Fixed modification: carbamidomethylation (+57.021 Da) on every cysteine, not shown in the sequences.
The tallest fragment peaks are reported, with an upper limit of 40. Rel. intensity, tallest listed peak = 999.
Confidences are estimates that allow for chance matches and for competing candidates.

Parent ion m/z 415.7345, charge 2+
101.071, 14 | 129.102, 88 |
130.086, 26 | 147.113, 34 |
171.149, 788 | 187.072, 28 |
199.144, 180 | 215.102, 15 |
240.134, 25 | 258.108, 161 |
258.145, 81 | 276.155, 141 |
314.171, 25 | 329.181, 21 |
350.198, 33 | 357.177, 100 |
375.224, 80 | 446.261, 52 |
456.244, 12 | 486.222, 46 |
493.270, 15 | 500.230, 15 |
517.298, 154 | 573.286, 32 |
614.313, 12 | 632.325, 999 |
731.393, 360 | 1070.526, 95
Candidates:
  VVDAAVEK | 0.99
Elemental formula: C36H63N9O13; Calculated mass: 829.4545 Da; Mass error: -0.1 ppm; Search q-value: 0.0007; From protein: Isocitrate dehydrogenase [NADP] (icd, P08200); Residues: 48-55; Species: Escherichia coli; Residues the ladder does not order: none
Peak labels: {"y1-H2O": 129.102, "y1-NH3": 130.086, "y1": 147.113, "a2": 171.149, "internal-DA": 187.072, "b2": 199.144, "internal-VD": 215.102, "internal-DAA": 258.108, "y2-H2O": 258.145, "y2": 276.155, "b3": 314.171, "internal-VDAA": 357.177, "y3": 375.224, "y4": 446.261, "b5": 456.244, "y5": 517.298, "y6-H2O": 614.313, "y6": 632.325, "y7": 731.393}

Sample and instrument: This sample is of Escherichia coli origin. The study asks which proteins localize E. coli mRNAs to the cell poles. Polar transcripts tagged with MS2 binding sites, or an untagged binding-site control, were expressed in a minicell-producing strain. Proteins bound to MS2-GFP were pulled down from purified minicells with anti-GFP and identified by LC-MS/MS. Sample details: strain: chi1488 (minicell-producing); material: minicells (cell poles); extract: anti-GFP pull-down of MS2-GFP-bound RNA, on-bead tryptic digest. Cleavage enzyme: trypsin. Analysis was carried out on Q Exactive Plus. Fragments with a clear isotope pattern were recalculated as singly charged ions.